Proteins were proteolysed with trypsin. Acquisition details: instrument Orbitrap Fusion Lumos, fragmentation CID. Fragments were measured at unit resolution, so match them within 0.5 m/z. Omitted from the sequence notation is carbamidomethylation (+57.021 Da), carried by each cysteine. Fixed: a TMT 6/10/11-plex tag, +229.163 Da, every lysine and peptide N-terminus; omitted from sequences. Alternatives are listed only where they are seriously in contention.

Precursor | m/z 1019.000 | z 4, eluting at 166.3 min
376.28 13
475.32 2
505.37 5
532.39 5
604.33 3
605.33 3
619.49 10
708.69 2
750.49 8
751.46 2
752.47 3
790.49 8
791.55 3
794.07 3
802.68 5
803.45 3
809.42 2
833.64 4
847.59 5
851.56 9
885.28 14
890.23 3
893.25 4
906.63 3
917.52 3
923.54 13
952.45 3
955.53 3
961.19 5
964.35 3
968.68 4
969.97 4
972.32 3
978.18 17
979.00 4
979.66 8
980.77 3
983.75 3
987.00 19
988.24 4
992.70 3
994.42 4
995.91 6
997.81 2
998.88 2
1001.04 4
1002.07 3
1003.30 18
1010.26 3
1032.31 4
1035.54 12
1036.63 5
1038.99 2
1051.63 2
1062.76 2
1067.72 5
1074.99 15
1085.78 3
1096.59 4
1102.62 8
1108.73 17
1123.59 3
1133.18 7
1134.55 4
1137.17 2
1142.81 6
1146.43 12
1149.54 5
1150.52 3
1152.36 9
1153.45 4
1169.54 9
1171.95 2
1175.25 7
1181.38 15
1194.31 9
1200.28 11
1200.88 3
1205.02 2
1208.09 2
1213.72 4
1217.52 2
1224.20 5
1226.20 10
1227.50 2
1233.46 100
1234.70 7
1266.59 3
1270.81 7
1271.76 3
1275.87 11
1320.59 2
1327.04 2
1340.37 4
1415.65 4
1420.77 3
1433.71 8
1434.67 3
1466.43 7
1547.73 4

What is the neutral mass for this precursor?
4071.971 Da; that is (m/z − 1.00728) times 4.

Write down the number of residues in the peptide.
Its length is 32 residues.

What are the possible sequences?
{"AVAAAHTFFVGNPEHMEMQQNLDYYQTMSGVK": "99%"}

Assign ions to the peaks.
y2 at 475.32 | y3 at 532.39 | y4 at 619.49 | y7 at 979.66 | y8 at 1142.81 | y10 at 1420.77 | b16^2 at 955.53 | b20^2 at 1213.72 | b22^3 at 885.28 | b23^3 at 923.54 | b24^3 at 978.18 | b28^3 at 1152.36 | b29^3 at 1181.38 | b30^3 at 1200.28 | b31^3 at 1233.46 | y5 or b6 at 750.49 | y6 or b7 at 851.56 | y25^3 or b26^3 at 1074.99 | y26^3 or b27^3 at 1108.73 | y7+i at 980.77

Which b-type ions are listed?
b16, b20, b22, b23, b24, b28, b29, b30 and b31.

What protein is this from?
Prolyl 3-hydroxylase 1 (P3H1, Q32P28), residues 162 to 193.